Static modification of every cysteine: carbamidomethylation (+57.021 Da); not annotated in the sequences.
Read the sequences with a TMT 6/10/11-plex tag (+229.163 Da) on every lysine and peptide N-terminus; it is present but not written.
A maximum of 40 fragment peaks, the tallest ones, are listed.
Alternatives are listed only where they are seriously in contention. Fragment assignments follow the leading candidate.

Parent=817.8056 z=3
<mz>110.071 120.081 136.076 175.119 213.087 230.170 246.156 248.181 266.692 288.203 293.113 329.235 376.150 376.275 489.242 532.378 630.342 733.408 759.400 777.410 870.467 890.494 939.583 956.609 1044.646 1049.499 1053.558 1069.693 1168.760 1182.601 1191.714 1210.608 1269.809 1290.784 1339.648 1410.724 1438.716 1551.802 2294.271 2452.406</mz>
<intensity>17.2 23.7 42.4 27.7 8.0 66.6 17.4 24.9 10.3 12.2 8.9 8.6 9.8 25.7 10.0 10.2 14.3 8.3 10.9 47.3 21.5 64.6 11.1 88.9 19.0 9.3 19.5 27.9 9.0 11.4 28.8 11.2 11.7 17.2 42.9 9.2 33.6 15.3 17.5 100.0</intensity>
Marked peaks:
175.119	y1
532.378	y2
266.692	y2^2
956.609	y6
1069.693	y7
1168.760	y8
1269.809	y9
630.342	b4
777.410	b5
890.494	b6
1053.558	b7
1182.601	b8
939.583	y6-NH3
759.400	b5-H2O
293.113	int. YE
120.081	imm. F
136.076	imm. Y
230.170	tag ion
Candidates: {"QNASFLYETVLPVVEKR": "secure, 99%"}
Elemental formula: C107[13C]8H185N25[15N]2O31
Share of listed intensity explained: 52%
Backbone bonds with an ion: 10 of 16
Source protein: Exocyst complex component 8 (EXOC8, Q8IYI6)
Stretches of unproven order: Q1-S4, P12-E15

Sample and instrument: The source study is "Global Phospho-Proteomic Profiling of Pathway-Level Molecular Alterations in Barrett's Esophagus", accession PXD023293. Taxon: Homo sapiens. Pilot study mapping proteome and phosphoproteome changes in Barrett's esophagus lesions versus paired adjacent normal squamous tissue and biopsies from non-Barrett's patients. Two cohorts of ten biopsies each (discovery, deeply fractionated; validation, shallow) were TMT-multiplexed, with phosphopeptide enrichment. The sample: material: esophageal biopsy; multiplexed: Barrett's esophagus, paired adjacent normal and non-Barrett's control biopsies. Cleavage enzyme: trypsin. Data were collected on Q Exactive HF-X. The peak lists were processed by MaxQuant, which moves fragments of known charge to their 1+ m/z.